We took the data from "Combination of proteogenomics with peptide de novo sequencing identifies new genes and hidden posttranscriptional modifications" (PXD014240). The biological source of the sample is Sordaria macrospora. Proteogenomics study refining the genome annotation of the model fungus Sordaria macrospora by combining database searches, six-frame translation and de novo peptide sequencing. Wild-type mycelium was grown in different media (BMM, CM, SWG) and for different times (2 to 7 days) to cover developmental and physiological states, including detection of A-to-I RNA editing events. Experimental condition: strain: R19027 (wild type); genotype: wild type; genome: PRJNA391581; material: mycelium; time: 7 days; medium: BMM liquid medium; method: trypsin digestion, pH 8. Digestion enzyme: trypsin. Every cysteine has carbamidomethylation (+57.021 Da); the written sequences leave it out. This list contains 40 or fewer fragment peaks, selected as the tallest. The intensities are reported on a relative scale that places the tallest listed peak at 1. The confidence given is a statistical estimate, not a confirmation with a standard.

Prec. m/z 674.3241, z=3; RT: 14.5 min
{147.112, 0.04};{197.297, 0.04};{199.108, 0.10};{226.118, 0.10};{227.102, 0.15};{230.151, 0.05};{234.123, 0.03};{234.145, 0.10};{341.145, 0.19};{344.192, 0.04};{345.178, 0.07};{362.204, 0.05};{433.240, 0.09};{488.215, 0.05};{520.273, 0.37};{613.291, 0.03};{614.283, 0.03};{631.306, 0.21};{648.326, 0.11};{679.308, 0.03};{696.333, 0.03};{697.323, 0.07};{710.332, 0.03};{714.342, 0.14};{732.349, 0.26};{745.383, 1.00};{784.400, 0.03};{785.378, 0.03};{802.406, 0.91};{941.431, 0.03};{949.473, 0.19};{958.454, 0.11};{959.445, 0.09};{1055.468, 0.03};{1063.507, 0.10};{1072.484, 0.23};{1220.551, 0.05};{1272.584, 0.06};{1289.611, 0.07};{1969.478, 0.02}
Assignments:
- 147.112: y1 +K
- 234.145: y2 +S
- 362.204: y3 +Q
- 433.240: y4 +A
- 520.273: y5 +S
- 648.326: y6 +Q
- 745.383: y7 +P
- 802.406: y8 +G
- 949.473: y9 +F
- 1063.507: y10 +N
- 1289.611: y12 +PE
- 230.151: b2 +TK
- 631.306: b6
- 732.349: b7 +T
- 958.454: b9 +PE
- 1072.484: b10 +N
- 344.192: y3-H2O
- 345.178: y3-NH3
- 784.400: y8-H2O
- 785.378: y8-NH3
- 1272.584: y12-NH3
- 613.291: b6-H2O
- 614.283: b6-NH3
- 714.342: b7-H2O
- 941.431: b9-NH3
- 1055.468: b10-NH3
- 199.108: int. TP
- 226.118: int. PQ
- 227.102: int. PE
- 341.145: int. PEN
- 488.215: int. PENF
Leading candidate: TKENGTTPENFGPQSAQSK
Probability correct: 99%
PTMs: none | Chemical formula: C84H133N25O33 | Monoisotopic mass: 2019.9498 Da | Error: +0.4 ppm | Intensity explained: 93% | Bonds covered: 13 of 18 | Protein: F-box domain-containing protein (SMACR_01761, A0A8S9A2V6) | Organism: Sordaria macrospora | Observed mass: 2019.950 Da